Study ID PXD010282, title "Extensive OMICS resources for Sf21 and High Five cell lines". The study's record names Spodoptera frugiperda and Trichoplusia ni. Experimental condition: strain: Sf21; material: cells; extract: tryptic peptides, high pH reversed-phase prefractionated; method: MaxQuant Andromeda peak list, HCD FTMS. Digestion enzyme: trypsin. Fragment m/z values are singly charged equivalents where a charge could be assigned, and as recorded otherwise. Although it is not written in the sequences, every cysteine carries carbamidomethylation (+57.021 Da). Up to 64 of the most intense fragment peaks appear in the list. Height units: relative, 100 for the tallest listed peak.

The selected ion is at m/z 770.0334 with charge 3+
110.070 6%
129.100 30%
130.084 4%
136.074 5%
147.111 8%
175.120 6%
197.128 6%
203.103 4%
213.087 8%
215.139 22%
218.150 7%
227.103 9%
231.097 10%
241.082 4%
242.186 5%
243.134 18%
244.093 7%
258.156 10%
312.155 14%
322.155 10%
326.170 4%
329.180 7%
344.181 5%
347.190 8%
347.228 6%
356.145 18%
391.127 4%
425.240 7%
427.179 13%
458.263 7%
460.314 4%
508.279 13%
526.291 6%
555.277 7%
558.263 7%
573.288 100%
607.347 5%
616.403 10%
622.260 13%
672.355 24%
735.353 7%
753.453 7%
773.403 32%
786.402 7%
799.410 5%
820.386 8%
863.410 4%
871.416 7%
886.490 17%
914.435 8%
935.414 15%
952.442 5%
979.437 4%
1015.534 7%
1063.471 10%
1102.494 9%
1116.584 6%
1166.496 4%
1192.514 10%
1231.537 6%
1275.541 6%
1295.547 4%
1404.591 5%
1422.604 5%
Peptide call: KLSESQM[Oxidation]DQETEITVPEEAK
Certainty: confident
Also possible: none
Calculated mass: 2307.0788 Da | Bonds covered: 14 of 19 | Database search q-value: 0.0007 | Observed mass: 2307.078 Da
Fragment ions: 573.288: y5, 773.403: y7, 672.355: y6, 215.139: IT internal, 243.134: EI internal, 356.145: PEE internal, 886.490: y8, 935.414: b8, 427.179: PEEA internal, 231.097: ET internal, 1063.471: b9, 1192.514: b10, 227.103: PE internal, 213.087: ET-H2O internal, 820.386: b7, 147.111: y1, 347.190: y3, 329.180: y3-H2O, 218.150: y2, 1015.534: y9, 555.277: y5-H2O, 458.263: b4, 244.093: DQ internal, 871.416: b8-CH4SO, 1116.584: y10, 197.128: VP internal, 1275.541: b11-H2O, 242.186: b2, 1404.591: b12-H2O, 1422.604: b12, 344.181: TEI internal, 203.103: ET-CO internal, 326.170: VPE internal, 130.084: y1-NH3, 391.127: QM[Oxidation]D internal